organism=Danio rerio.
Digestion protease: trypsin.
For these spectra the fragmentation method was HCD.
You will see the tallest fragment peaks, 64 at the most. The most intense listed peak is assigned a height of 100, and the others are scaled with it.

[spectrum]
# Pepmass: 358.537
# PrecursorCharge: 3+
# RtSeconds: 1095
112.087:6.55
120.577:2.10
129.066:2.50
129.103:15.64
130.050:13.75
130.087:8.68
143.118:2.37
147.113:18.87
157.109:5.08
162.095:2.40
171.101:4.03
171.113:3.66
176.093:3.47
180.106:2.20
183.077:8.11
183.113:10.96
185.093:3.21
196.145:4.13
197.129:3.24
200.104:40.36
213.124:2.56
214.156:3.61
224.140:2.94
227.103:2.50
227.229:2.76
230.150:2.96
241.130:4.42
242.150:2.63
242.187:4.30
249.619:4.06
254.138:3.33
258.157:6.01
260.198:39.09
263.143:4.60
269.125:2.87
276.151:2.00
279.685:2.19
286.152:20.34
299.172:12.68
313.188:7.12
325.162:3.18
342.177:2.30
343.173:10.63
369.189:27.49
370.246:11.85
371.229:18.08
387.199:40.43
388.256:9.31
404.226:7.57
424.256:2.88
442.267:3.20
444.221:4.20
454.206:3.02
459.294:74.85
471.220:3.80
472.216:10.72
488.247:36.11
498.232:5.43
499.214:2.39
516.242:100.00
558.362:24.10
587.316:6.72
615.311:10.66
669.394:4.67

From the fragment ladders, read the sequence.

Precursor m/z 358.537, charge 3+, neutral mass 1072.589 Da.

y ladder, starting at 19.018 for water plus a proton, read from the C-terminus:
y1 147.113: +128.095 = K
y2 260.198: +113.085 = L/I
y3 388.256: +128.058 = Q
y4 459.294: +71.038 = A
y5 558.362: +99.068 = V
Delta (MH+ - last y): 515.23 = an open gap

Reading from the N-terminal end, the b series starts at a proton (1.007):
b2 286.152: +285.145 = a gap that could be E + R, or V + W
b3 387.199: +101.047 = T
b4 516.242: +129.043 = E
b5 615.311: +99.069 = V

Partial sequence: <285.145>TEVAQLK. L is written for L/I.

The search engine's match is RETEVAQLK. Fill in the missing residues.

RE accounts for the 285.145 gap (calc. 285.144).
The whole peptide comes to 1072.588 Da, against 1072.589 measured.

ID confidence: secure, 99%
Annotated peaks: 516.242 b4; 459.294 y4; 387.199 b3; 200.104 int(AQ); 260.198 y2; 488.247 a4; 369.189 b3-H2O; 558.362 y5; 286.152 b2; 147.113 y1; 371.229 y3-NH3; 129.103 y1-H2O; 299.172 int(VAQ); 370.246 y3-H2O; 615.311 b5; 388.256 y3; 130.087 y1-NH3; 313.188 int(AQL); 587.316 a5; 112.087 imm R-NH3; 258.157 a2; 498.232 b4-H2O; 669.394 y6-H2O; 242.187 y2-H2O; 249.619 b4-H2O^2; 171.113 int(VA); 214.156 int(QL-CO); 442.267 y4-NH3; 230.150 y4^2; 269.125 b2-NH3; 242.150 int(QL); 499.214 b4-NH3; 143.118 int(VA-CO); 279.685 y5^2